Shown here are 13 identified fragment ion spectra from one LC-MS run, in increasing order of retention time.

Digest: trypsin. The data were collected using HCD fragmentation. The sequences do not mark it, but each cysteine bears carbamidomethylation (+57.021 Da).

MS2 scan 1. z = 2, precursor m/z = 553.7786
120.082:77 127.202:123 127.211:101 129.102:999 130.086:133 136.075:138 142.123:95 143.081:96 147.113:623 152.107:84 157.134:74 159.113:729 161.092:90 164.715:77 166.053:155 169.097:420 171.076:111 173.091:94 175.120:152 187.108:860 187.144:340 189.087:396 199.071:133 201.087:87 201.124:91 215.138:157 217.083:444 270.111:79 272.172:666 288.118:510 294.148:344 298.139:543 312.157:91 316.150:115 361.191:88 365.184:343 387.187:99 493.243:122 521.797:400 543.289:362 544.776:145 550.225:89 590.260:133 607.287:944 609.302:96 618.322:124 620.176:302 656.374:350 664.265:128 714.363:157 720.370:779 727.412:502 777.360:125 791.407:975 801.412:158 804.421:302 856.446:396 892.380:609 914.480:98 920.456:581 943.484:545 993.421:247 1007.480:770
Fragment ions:
y1 +K	147.113
y2 +M[Oxidation]	294.148
y3 +A	365.184
y4 +Q	493.243
y5 +N	607.287
y6 +L	720.370
y7 +A	791.407
y8 +E	920.456
y9 +S	1007.480
b2 +VS	187.108
b3 +E	316.150
b4 +A	387.187
y1-H2O	129.102
y1-NH3	130.086
y5-CH4SO	543.289
y5-NH3	590.260
y6-CH4SO	656.374
y7-CH4SO	727.412
y8-CH4SO	856.446
y9-CH4SO	943.484
b2-H2O	169.097
b3-H2O	298.139
a2	159.113
prec-H2O++	544.776
EA-CO internal	173.091
SE-CO internal	189.087
SE-H2O internal	199.071
EA internal	201.087
SE internal	217.083
SEA-H2O internal	270.111
SEA internal	288.118
Sequence: VSEALNQAM[Oxidation]K
Reliability: 0.99
Competing matches: nothing close
Precursor mass error: -1.0 ppm; Cleavages seen: 9 of 9; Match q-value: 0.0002; Stretches of unproven order: none

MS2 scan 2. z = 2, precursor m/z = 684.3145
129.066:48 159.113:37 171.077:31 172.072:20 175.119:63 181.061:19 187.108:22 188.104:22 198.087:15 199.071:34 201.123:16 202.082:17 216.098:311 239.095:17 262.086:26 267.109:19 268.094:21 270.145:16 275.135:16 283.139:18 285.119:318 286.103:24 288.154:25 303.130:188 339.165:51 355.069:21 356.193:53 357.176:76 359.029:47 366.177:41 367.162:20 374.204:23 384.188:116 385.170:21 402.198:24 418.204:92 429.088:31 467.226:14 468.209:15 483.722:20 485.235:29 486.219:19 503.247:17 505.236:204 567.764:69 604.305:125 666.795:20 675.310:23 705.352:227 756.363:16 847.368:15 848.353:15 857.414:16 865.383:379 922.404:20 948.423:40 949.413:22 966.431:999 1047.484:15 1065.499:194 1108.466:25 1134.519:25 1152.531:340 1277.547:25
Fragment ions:
y1 +R	175.119
y4 +GGE	418.204
y5 +S	505.236
y6 +V	604.305
y7 +T	705.352
y8 +C	865.383
y9 +T	966.431
y9++	483.722
y10 +V	1065.499
y11 +S	1152.531
b2 +TN	216.098
b3 +S	303.130
b4 +V	402.198
b5 +T	503.247
y8-H2O	847.368
y8-NH3	848.353
y9-H2O	948.423
y10-H2O	1047.484
y11-H2O	1134.519
y11-H2O++	567.764
b2-H2O	198.087
b2-NH3	199.071
b3-H2O	285.119
b3-NH3	286.103
b4-H2O	384.188
b4-NH3	385.170
b5-H2O	485.235
b5-NH3	486.219
a2	188.104
a3	275.135
a4	374.204
prec-H2O++	675.310
SV-CO internal	159.113
SV internal	187.108
VT internal	201.123
NS internal	202.082
TC internal	262.086
SVT-H2O internal	270.145
SVT internal	288.154
Sequence: TNSVTCTVSGGER
Reliability: 0.99
Competing matches: nothing close
Precursor mass error: -0.2 ppm; Cleavages seen: 9 of 12; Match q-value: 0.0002; Stretches of unproven order: T1-N2, G10-E12

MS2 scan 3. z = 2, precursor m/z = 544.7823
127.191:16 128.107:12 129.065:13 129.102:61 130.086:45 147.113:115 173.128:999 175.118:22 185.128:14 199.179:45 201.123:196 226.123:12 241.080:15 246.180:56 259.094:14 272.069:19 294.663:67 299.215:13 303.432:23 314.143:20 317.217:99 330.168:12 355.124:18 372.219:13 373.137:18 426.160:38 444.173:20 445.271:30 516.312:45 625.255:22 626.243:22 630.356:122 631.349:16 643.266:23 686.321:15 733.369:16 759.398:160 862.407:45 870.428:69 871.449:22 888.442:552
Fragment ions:
y1 +K	147.113
y2 +V	246.180
y3 +A	317.217
y5 +AQ	516.312
y6 +N	630.356
y7 +E	759.398
y8 +E	888.442
b2 +SI	201.123
b3 +E	330.168
y1-H2O	129.102
y1-NH3	130.086
y8-H2O	870.428
a2	173.128
EE-H2O internal	241.080
EE internal	259.094
NAQ internal	314.143
EEN-H2O internal	355.124
EEN internal	373.137
EENA internal	444.173
Sequence: SIEENAQAVK
Reliability: 0.99
Competing matches: nothing close
Precursor mass error: -0.8 ppm; Cleavages seen: 7 of 9; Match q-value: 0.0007; Stretches of unproven order: S1-I2, A6-Q7

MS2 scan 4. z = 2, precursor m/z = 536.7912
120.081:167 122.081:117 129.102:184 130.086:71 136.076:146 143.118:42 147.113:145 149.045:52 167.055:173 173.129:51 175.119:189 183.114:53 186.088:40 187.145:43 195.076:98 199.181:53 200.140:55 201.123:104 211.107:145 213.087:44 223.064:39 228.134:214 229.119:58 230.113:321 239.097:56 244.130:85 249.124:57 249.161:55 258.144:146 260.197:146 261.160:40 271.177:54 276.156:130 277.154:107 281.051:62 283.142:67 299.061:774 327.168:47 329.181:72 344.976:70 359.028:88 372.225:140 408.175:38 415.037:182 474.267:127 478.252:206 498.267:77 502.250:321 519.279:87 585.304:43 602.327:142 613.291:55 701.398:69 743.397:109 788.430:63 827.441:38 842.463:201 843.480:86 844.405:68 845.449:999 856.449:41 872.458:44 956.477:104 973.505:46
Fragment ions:
y1 +R	175.119
y4 +GIE	474.267
y5 +Q	602.327
y6 +V	701.398
y7 +S	788.430
y8 +G	845.449
y9 +Q	973.505
b2 +VQ	228.134
y5-NH3	585.304
y8-H2O	827.441
y9-NH3	956.477
y9-H2O++	478.252
b2-NH3	211.107
a2	200.140
GSV internal	244.130
Sequence: VQGSVQGIER
Reliability: 0.99
Competing matches: nothing close
Precursor mass error: +0.5 ppm; Cleavages seen: 7 of 9; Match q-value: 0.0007; Stretches of unproven order: G7-E9

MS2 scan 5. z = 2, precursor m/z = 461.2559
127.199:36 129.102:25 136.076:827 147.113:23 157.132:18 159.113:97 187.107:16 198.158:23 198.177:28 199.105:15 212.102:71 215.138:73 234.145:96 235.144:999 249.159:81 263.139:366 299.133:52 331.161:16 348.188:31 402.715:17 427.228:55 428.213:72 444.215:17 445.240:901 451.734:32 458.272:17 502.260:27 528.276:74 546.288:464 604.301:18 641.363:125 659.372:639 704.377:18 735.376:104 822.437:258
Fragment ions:
y1 +K	147.113
y2 +S	234.145
y3 +N	348.188
y4 +P	445.240
y5 +T	546.288
y6 +I	659.372
y7 +Y	822.437
b2 +VY	263.139
y1-H2O	129.102
y3-NH3	331.161
y4-H2O	427.228
y4-NH3	428.213
y5-H2O	528.276
y6-H2O	641.363
y7-H2O++	402.715
a2	235.144
PN internal	212.102
IT internal	215.138
PNS internal	299.133
imm Y	136.076
Sequence: VYITPNSK
Reliability: 0.99
Competing matches: nothing close
Precursor mass error: +0.6 ppm; Cleavages seen: 7 of 7; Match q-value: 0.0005; Stretches of unproven order: none

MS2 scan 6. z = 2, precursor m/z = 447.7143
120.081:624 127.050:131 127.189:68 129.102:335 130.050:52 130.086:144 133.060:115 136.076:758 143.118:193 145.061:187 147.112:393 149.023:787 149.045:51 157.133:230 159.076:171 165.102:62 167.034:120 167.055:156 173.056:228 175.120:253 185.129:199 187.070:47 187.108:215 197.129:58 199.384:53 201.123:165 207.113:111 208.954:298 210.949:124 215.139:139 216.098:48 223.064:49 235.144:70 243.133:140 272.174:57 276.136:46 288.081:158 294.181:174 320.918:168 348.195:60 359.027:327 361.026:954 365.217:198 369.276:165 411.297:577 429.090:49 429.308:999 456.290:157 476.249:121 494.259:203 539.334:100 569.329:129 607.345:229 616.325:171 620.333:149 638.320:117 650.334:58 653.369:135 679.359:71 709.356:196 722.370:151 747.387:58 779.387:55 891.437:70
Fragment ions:
y1 +K	147.112
y2 +F	294.181
y3 +A	365.217
y4 +E	494.259
y5 +L	607.345
y6 +D	722.370
y7 +G	779.387
b2 +DG	173.056
b3 +D	288.081
y1-H2O	129.102
y1-NH3	130.086
y3-NH3	348.195
y4-H2O	476.249
a2	145.061
imm F	120.081
Sequence: DGDLEAFK
Reliability: 0.99
Competing matches: nothing close
Precursor mass error: +1.1 ppm; Cleavages seen: 7 of 7; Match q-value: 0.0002; Stretches of unproven order: none

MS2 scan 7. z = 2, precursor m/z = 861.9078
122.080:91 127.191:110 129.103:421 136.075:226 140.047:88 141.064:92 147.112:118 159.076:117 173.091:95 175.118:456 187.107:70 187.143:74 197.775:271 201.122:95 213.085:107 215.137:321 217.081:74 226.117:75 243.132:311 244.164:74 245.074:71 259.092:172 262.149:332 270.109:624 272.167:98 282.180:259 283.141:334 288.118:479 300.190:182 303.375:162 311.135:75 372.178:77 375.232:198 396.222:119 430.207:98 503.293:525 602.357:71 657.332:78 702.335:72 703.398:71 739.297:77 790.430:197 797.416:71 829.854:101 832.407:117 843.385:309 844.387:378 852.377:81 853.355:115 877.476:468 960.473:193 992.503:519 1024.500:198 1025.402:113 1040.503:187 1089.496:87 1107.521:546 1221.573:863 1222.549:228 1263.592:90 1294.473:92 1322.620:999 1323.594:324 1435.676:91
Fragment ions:
y1 +R	175.118
y2 +S	262.149
y3 +L	375.232
y4 +Q	503.293
y5 +V	602.357
y6 +T	703.398
y7 +S	790.430
y8 +S	877.476
y9 +D	992.503
y10 +D	1107.521
y11 +N	1221.573
y12 +T	1322.620
y13 +L	1435.676
b2 +AS	159.076
b3 +E	288.118
y10-H2O	1089.496
b2-H2O	141.064
b3-H2O	270.109
LT-CO internal	187.143
TV internal	201.122
LT internal	215.137
SE internal	217.081
EL internal	243.132
Sequence: ASELTNDDSSTVQLSR
Reliability: 0.99
Competing matches: nothing close
Precursor mass error: -3.3 ppm; Cleavages seen: 14 of 15; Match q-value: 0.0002; Stretches of unproven order: A1-S2

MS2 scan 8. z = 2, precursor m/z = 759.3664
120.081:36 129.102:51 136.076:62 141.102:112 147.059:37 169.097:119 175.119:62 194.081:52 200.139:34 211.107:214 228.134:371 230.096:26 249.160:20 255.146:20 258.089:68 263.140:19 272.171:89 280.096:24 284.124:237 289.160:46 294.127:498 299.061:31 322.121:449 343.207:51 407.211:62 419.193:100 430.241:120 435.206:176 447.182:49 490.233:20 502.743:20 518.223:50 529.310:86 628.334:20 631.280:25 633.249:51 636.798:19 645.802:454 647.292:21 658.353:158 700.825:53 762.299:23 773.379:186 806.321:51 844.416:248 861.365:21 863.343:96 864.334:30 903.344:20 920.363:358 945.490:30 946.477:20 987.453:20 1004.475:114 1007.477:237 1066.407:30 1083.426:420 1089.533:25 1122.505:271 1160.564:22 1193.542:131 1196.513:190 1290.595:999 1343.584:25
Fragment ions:
y1 +R	175.119
y2 +P	272.171
y3 +A	343.207
y4 +S	430.241
y5 +V	529.310
y6 +E	658.353
y7 +D	773.379
y8 +A	844.416
y9 +Y	1007.477
y10 +D	1122.505
y11 +A	1193.542
y12 +P	1290.595
y12++	645.802
b2 +VQ	228.134
y2-NH3	255.146
y12-H2O++	636.798
y13-H2O++	700.825
b2-NH3	211.107
a2	200.139
PA-CO internal	141.102
PA internal	169.097
PAD internal	284.124
PADYA internal	518.223
PADYAD internal	633.249
imm Y	136.076
Sequence: VQPADYADEVSAPR
Reliability: 0.99
Competing matches: nothing close
Precursor mass error: +1.6 ppm; Cleavages seen: 12 of 13; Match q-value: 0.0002; Stretches of unproven order: V1-Q2

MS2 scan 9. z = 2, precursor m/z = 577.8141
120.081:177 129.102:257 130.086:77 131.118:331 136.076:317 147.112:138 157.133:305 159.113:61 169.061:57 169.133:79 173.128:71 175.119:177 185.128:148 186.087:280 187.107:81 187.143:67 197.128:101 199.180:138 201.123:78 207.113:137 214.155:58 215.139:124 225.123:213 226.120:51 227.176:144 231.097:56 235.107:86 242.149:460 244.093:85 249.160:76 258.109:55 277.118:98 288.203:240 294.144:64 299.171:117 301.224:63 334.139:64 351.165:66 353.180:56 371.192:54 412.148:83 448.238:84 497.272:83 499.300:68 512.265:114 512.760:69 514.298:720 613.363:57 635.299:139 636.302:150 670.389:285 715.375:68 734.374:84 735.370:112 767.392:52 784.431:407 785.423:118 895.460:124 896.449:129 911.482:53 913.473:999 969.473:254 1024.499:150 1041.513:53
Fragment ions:
y1 +R	175.119
y2 +L	288.203
y4 +PE	514.298
y5 +V	613.363
y6 +G	670.389
y7 +N	784.431
y8 +E	913.473
b2 +LQ	242.149
b3 +E	371.192
y4-NH3	497.272
y8-H2O	895.460
y8-NH3	896.449
y8-H2O++	448.238
y9-NH3	1024.499
y9-H2O++	512.265
y9-NH3++	512.760
b2-NH3	225.123
b3-H2O	353.180
a2	214.155
VP-CO internal	169.133
VP internal	197.128
EN internal	244.093
QE internal	258.109
Sequence: LQENGVPELR
Reliability: 0.99
Competing matches: nothing close
Precursor mass error: +3.9 ppm; Cleavages seen: 7 of 9; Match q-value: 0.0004; Stretches of unproven order: L1-Q2, P7-E8

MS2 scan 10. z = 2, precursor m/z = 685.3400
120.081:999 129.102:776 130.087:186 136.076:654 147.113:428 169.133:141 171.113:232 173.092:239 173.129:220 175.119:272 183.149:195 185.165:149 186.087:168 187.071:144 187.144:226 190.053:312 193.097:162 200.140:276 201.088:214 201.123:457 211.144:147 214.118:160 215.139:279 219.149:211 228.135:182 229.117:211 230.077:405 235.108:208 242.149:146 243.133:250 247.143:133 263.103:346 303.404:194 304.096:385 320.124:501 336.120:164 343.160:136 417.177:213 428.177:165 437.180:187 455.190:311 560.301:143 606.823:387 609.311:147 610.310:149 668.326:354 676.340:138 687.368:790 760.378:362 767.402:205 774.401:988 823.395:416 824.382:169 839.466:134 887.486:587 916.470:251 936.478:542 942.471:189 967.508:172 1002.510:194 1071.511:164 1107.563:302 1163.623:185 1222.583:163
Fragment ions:
y1 +K	147.113
y6	687.368
y7 +S	774.401
y8 +L	887.486
y10 +GY	1107.563
b2 +FD	263.103
b3 +G	320.124
y1-H2O	129.102
y1-NH3	130.087
a2	235.108
DGY internal	336.120
PSQD internal	428.177
imm F	120.081
imm Y	136.076
Sequence: FDGYLSPSQDLK
Reliability: 0.90
Competing matches: nothing close
Precursor mass error: +6.8 ppm; Cleavages seen: 6 of 11; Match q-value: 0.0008; Stretches of unproven order: F1-D2, P7-L11

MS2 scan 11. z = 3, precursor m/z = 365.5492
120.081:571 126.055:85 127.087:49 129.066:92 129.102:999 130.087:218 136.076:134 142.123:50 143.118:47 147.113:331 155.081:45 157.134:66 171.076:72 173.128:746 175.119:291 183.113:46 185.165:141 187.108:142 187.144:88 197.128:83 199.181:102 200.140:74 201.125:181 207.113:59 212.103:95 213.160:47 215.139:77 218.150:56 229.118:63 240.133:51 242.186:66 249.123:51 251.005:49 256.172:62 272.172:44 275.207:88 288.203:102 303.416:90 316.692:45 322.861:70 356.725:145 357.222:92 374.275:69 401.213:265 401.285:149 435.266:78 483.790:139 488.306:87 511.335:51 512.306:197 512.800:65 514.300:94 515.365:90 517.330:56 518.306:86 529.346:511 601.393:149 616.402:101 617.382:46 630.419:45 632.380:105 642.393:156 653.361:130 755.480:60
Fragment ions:
y1 +R	175.119
y3 +PE	401.213
y4 +I	514.300
y5 +K	642.393
y6 +I	755.480
y7++ +N	435.266
y8++ +P	483.790
y8+++	322.861
y9++ +G	512.306
b2 +AG	129.066
Sequence: AGPNIKIPER
Reliability: 0.99
Competing matches: nothing close
Precursor mass error: +1.3 ppm; Cleavages seen: 8 of 9; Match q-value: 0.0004; Stretches of unproven order: P8-E9

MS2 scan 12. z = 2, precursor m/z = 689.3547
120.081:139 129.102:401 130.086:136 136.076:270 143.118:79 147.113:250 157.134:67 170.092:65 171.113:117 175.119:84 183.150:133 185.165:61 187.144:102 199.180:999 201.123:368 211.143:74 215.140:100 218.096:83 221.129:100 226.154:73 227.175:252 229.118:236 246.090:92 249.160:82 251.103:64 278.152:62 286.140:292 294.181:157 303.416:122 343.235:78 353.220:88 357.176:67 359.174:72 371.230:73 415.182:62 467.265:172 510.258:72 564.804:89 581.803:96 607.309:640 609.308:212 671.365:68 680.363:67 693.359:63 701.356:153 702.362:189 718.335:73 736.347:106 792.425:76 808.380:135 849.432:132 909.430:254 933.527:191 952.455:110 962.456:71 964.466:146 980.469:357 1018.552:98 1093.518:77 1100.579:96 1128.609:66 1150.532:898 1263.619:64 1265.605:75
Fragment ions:
y1 +K	147.113
y2 +F	294.181
y4 +SE	510.258
y5 +P	607.309
y6 +E	736.347
y7 +L	849.432
y8 +D	964.466
y9 +E	1093.518
y10 +G	1150.532
y11 +I	1263.619
b2 +II	227.175
y1-H2O	129.102
y1-NH3	130.086
y6-H2O	718.335
a2	199.180
IG-CO internal	143.118
IG internal	171.113
IGED internal	415.182
imm F	120.081
Sequence: IIGEDLEPSEFK selected as M+1
Reliability: 0.90
Competing matches: nothing close
Cleavages seen: 10 of 11; Stretches of unproven order: S9-E10
Likely interfering peptide: LDGLATDVENGFK (2+), giving b2 229.118, b3 286.140, y6 693.359, y7 808.380, y8 909.430, y9 980.469, y12 1265.605

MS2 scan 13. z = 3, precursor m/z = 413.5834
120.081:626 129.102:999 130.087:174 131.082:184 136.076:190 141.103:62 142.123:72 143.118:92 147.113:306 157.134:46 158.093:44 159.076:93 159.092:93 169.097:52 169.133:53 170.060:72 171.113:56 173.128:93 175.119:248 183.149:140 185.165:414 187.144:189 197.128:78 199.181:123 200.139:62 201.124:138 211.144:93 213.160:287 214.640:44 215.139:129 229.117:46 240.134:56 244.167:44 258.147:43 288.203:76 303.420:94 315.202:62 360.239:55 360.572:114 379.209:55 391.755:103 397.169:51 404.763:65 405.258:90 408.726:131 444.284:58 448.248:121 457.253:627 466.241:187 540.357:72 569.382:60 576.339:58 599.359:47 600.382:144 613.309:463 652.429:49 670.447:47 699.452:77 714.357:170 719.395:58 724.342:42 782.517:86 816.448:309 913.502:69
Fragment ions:
y1 +K	147.113
y6	719.395
y7 +P	816.448
y7++	408.726
y8 +P	913.502
y8++	457.253
b2 +VL	213.160
y1-H2O	129.102
y1-NH3	130.087
y2-H2O	258.147
y8-H2O++	448.248
a2	185.165
PPSD internal	397.169
Sequence: VLIPPSDIKEK
Reliability: 0.99
Competing matches: nothing close
Precursor mass error: +0.1 ppm; Cleavages seen: 5 of 10; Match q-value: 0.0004; Stretches of unproven order: V1-L2, S6-E10